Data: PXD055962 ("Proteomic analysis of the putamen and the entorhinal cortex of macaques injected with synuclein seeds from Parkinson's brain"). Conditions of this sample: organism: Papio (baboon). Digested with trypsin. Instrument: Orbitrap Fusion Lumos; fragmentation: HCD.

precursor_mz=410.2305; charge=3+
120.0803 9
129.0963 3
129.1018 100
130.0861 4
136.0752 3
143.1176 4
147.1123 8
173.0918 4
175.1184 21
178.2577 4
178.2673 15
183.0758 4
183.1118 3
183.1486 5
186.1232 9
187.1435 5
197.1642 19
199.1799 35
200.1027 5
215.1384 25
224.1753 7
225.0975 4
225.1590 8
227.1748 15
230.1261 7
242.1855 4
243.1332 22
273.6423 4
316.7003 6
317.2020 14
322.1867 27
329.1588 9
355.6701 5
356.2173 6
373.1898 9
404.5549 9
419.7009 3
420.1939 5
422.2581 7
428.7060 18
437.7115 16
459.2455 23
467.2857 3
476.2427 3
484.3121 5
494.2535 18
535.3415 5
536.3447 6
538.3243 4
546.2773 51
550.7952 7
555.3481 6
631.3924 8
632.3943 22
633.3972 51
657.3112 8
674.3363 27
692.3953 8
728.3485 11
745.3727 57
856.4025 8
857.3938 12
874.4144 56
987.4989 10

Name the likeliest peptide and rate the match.
KLLEAQSHFR
Probability: 0.99
Alternatives: n/a

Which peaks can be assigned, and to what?
- 120.0803: imm. F
- 175.1184: y1
- 199.1799: internal LL-28
- 200.1027: internal AQ
- 215.1384: internal LE-28
- 224.1753: b2-18
- 225.0975: internal SH
- 225.1590: b2-17
- 227.1748: internal LL
- 230.1261: y3(2+)
- 242.1855: b2
- 243.1332: internal LE
- 273.6423: y4(2+)
- 322.1867: y2
- 329.1588: y5-17(2+)
- 356.2173: internal LLE
- 373.1898: y6(2+)
- 404.5549: p-17(3+)
- 428.7060: y7-18(2+)
- 437.7115: y7(2+)
- 459.2455: y3
- 467.2857: b4-17
- 484.3121: b4
- 494.2535: y8(2+)
- 538.3243: b5-17
- 546.2773: y4
- 550.7952: y9(2+)
- 555.3481: b5
- 657.3112: y5-17
- 674.3363: y5
- 728.3485: y6-17
- 745.3727: y6
- 856.4025: y7-18
- 857.3938: y7-17
- 874.4144: y7
- 987.4989: y8

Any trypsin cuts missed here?
After K1; 1 in total.

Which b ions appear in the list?
b2, b4 and b5.

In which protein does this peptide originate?
Spectrin alpha chain, non-erythrocytic 1 (SPTAN1, A0A2I3MT40, Papio anubis), residues 2219 to 2228.

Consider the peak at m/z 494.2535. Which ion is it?
Peak m/z 494.2535 -> y8(2+): the last 8 residues (LEAQSHFR), charge 2+.